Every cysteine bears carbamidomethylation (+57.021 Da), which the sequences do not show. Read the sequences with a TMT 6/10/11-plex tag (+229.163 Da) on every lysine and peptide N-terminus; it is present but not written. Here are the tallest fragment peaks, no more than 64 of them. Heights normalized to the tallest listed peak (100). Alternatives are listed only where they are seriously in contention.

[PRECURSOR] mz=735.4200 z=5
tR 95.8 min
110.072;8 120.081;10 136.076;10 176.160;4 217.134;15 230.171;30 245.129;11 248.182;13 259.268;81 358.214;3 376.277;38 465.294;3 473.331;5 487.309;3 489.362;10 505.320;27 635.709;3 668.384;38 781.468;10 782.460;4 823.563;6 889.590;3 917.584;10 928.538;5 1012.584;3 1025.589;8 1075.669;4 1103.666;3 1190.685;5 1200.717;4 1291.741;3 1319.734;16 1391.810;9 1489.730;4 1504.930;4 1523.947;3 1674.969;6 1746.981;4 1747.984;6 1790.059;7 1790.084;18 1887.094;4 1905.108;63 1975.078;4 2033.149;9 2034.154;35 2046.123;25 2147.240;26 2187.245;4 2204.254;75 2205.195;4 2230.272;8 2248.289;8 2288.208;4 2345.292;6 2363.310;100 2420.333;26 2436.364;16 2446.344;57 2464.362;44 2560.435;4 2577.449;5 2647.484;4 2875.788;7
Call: KTTQWSEIKN[Deamidated]EITDTLAPFLYEK - probable
Elemental formula: C158[13C]16H274N32[15N]4O49
Theoretical neutral mass: 3672.0474 Da
Error: +4.4 ppm
Bonds covered: 17 of 22
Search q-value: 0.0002
From protein: Ribonuclease J1 (rnjA, Q45493)
Precursor neutral mass: 3672.064 Da
Peaks accounted for: 2363.310: b14, 1905.108: b10, 2446.344: b15-H2O, 2464.362: b15, 376.277: y1, 668.384: y3, 2034.154: b11, 230.171: whole tag, 505.320: y2, 2147.240: b12, 1790.084: b9, 2436.364: a15, 1319.734: b7, 217.134: int(PF-CO), 245.129: int(PF), 136.076: immonium Y, 120.081: immonium F, 781.468: y4, 917.584: b4, 1025.589: y6, 2230.272: b13-H2O, 2248.289: b13, 2345.292: b14-H2O, 928.538: y5, 2577.449: b16, 2560.435: b16-NH3, 1075.669: a5, 1887.094: b10-H2O, 358.214: int(PFL), 487.309: y2-H2O, 889.590: a4, 1103.666: b5, 635.709: b10³⁺, 1291.741: a7

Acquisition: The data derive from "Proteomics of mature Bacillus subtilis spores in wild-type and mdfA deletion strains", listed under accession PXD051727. organism=Bacillus subtilis PY79. The sample: strain: PY79; material: mature spores; extract: high pH reversed-phase peptide fraction; fraction: 6. Proteolytic enzyme: trypsin. Spectra were acquired on Orbitrap Fusion.